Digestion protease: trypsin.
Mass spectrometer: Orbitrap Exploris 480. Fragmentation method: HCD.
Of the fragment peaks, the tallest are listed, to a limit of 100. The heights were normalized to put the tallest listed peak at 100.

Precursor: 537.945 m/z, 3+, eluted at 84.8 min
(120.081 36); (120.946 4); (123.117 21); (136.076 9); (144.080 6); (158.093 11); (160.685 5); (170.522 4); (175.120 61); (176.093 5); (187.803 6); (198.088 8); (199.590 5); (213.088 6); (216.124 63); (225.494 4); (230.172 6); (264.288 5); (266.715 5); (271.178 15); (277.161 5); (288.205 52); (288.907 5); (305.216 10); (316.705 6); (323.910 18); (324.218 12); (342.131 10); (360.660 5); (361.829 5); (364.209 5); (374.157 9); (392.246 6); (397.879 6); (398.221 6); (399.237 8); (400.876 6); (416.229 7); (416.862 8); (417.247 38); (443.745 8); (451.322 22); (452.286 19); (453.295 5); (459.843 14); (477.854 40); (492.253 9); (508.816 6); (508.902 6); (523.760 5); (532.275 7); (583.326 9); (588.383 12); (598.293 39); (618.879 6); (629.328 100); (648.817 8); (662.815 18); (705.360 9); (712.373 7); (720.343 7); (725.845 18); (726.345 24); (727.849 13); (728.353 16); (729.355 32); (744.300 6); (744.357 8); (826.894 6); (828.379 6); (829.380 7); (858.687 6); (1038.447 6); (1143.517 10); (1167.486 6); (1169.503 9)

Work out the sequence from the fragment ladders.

In neutral form, the 3+ precursor at m/z 537.945 has a mass of 1610.813 Da.

Starting from water plus a proton (19.018), the y series reads from the C-terminus:
y1 175.120: +156.102 = R
y2 288.205: +113.085 = L/I
y3 417.247: +129.042 = E
y4 532.275: +115.028 = D
y5 629.328: +97.053 = P
y6 744.357: +115.029 = D
Taking the last y ion from MH+ leaves 867.46 = an unresolved gap

b series, read from the N-terminus, beginning at a proton (1.007):
b1 452.286: +451.279 = F with the terminal +304.21
b2 583.326: +131.040 = M
b3 712.373: +129.047 = E

From b 712.373, y 744.357 and the neutral mass: 156.10 = R

The spectrum is assigned to (tmtpro)-FMERDPDELR, calculated mass 1610.805 Da. The mass differences alone cannot distinguish L from I.

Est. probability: 99%
Ion assignments: y5 (629.328) | y1 (175.120) | y2 (288.205) | b7++ (598.293) | y3 (417.247) | Imm-F (120.081) | y6-H2O (726.345) | b1 (452.286) | b8++ (662.815) | y2-NH3 (271.178) | y1-NH3 (158.093) | intact tag (305.216) | y9-NH3 (1143.517) | int(PDE) (342.131) | b5++ (492.253) | b2 (583.326) | y6 (744.357) | y3-H2O (399.237) | y4 (532.275) | b3 (712.373) | int(DP) (213.088)